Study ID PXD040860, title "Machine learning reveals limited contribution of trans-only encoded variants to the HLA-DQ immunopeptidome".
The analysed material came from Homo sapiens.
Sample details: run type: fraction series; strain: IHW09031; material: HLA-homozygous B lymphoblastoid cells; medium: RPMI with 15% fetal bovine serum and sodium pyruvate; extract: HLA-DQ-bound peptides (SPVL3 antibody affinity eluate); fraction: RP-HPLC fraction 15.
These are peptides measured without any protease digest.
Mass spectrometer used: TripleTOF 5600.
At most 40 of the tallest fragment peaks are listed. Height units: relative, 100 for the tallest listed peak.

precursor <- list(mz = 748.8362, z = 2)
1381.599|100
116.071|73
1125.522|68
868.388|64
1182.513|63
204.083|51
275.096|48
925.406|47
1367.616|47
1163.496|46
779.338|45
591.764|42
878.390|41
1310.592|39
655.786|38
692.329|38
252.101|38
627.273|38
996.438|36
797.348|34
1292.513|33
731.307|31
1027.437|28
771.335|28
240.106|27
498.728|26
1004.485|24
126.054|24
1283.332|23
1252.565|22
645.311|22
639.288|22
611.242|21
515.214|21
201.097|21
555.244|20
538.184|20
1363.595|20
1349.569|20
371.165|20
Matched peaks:
| m/z | ion |
|---|---|
| 116.071 | y1 +P |
| 639.288 | b7 |
| 797.348 | b9 +SA |
| 868.388 | b10 +A |
| 925.406 | b11 +G |
| 996.438 | b12 +A |
| 1125.522 | b13 +E |
| 1182.513 | b14 +G |
| 1310.592 | b16 +AG |
| 1381.599 | b17 +A |
| 779.338 | b9-H2O |
| 1292.513 | b16-H2O |
| 1363.595 | b17-H2O |
Shortlist: {"GPPGSQDSAAGAEGAGAP": 0.95}
Modifications: none | Molecular formula: C60H93N19O26 | Share of listed intensity explained: 44% | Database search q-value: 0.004 | Protein: Ubiquilin-1 (UBQLN1, Q9UMX0) | Taxon: Homo sapiens